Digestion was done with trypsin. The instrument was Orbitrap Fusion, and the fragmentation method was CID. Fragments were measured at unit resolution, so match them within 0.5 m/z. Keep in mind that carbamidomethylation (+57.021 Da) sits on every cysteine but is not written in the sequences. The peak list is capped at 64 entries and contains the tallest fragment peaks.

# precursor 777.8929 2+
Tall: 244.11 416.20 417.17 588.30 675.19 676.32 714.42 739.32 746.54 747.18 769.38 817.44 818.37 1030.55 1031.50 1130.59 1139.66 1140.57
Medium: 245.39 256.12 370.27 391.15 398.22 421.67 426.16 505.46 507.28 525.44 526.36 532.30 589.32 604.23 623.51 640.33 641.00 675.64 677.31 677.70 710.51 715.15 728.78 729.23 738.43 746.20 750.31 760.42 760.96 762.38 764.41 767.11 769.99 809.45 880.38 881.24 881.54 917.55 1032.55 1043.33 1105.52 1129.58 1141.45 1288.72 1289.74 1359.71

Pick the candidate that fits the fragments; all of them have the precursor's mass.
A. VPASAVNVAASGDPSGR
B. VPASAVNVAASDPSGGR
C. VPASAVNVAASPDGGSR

It's A: VPASAVNVAASGDPSGR. For the b and y ions, the match counts are 14 for A, 12 for B and 12 for C.

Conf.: 99%
Fragment assignments:
416.20  y4
588.30  y6
675.19  y7
746.54  y8
817.44  y9
1030.55  y11
1129.58  y12
426.16  b5
525.44  b6
738.43  b8
809.45  b9
880.38  b10
1139.66  b13
507.28  b6-H2O
398.22  a5 or y4-H2O
769.38  p-H2O++